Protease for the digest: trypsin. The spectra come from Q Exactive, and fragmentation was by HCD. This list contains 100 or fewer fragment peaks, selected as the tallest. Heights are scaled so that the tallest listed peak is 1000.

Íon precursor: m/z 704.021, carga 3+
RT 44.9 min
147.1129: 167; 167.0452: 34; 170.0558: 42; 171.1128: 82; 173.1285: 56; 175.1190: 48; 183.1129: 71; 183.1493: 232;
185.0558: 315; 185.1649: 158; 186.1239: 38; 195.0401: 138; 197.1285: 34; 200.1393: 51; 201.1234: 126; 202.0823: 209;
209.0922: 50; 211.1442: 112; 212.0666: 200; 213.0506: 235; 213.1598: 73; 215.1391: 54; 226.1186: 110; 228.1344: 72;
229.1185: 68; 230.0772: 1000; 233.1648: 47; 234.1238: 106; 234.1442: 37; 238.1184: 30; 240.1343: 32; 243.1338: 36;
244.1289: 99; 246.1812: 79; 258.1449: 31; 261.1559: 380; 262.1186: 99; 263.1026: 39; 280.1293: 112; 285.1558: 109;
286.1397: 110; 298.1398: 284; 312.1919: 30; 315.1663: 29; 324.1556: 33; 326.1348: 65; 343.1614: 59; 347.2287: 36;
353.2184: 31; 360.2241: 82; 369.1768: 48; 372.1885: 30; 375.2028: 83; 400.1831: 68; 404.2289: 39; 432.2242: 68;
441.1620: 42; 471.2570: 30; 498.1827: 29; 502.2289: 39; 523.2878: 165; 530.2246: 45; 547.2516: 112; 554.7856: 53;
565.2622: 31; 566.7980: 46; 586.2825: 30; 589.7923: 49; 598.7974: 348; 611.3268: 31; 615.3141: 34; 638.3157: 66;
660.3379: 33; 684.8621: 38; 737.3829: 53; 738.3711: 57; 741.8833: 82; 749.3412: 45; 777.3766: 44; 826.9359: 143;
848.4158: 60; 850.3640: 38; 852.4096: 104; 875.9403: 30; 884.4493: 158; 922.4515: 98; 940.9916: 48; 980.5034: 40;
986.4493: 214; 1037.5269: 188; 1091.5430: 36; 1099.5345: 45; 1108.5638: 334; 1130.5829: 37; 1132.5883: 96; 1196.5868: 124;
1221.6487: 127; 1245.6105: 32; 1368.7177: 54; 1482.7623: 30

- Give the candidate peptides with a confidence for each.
  DNLDGLNFIAGKDVDYVNK
Certainty: 99%

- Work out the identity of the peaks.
  m/z 147.1129: y1
m/z 171.1128: int(GL)
m/z 186.1239: int(GK)
m/z 200.1393: int(NL-CO)
m/z 201.1234: int(LD-CO)
m/z 202.0823: a2
m/z 212.0666: b2-H2O
m/z 213.0506: b2-NH3
m/z 228.1344: int(NL)
m/z 229.1185: int(LD)
m/z 230.0772: b2
m/z 234.1238: int(NF-CO)
m/z 244.1289: y2-NH3
m/z 261.1559: y2
m/z 262.1186: int(NF)
m/z 285.1558: int(GLN)
m/z 286.1397: int(LDG)
m/z 315.1663: a3
m/z 326.1348: b3-NH3
m/z 343.1614: b3
m/z 360.2241: y3
m/z 372.1885: int(AGKD)
m/z 375.2028: int(LNF)
m/z 400.1831: int(NLDG)
m/z 432.2242: int(GLNF)
m/z 441.1620: b4-NH3
m/z 498.1827: b5-NH3
m/z 523.2878: y4
m/z 554.7856: y10(2+)
m/z 611.3268: y11(2+)
m/z 638.3157: y5
m/z 684.8621: y12(2+)
m/z 737.3829: y6
m/z 741.8833: y13(2+)
m/z 826.9359: y15(2+)
m/z 852.4096: y7
m/z 875.9403: y16-NH3(2+)
m/z 884.4493: y16(2+)
m/z 940.9916: y17(2+)
m/z 980.5034: y8
m/z 1037.5269: y9
m/z 1091.5430: y10-NH3
m/z 1108.5638: y10
m/z 1221.6487: y11
m/z 1368.7177: y12
m/z 1482.7623: y13